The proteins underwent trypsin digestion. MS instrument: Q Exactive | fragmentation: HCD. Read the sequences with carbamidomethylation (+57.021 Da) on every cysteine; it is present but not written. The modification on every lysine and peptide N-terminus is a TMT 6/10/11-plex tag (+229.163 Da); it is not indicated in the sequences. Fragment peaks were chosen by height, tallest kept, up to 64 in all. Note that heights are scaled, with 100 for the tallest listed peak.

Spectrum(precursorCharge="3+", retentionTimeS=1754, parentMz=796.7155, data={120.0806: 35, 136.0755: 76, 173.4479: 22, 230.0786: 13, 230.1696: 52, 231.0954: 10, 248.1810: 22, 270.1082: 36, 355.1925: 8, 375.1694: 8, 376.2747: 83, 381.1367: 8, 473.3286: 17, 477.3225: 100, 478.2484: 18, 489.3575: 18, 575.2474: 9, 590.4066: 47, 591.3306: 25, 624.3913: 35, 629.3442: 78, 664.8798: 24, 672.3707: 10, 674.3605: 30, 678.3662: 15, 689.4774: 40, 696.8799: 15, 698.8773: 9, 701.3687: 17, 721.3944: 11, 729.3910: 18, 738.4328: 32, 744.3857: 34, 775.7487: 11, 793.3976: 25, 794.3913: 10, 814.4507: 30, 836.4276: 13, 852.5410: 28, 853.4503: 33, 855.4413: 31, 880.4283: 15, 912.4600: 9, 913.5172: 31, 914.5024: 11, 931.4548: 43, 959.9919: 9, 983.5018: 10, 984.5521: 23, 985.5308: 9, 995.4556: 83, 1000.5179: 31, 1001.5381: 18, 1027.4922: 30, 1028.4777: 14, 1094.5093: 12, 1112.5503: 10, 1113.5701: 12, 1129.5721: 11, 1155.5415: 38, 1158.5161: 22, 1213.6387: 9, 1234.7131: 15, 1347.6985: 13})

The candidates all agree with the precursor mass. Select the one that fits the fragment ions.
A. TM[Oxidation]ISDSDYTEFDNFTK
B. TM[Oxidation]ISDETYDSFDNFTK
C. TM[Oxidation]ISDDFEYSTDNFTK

A. A count of matched b and y ions gives 14 for A, 10 for B and 9 for C.

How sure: 99%
Peak assignments:
376.2747: y_1
477.3225: y_2
624.3913: y_3
738.4328: y_4
853.4503: y_5
1000.5179: y_6
1129.5721: y_7
478.2484: b_2
591.3306: b_3
678.3662: b_4
793.3976: b_5
880.4283: b_6
995.4556: b_7
1158.5161: b_8
836.4276: y_5-NH3
983.5018: y_6-NH3
1112.5503: y_7-NH3
729.3910: b_5-CH4SO
931.4548: b_7-CH4SO
230.0786: int. DN
231.0954: int. TE
120.0806: Imm-F
136.0755: Imm-Y
230.1696: intact tag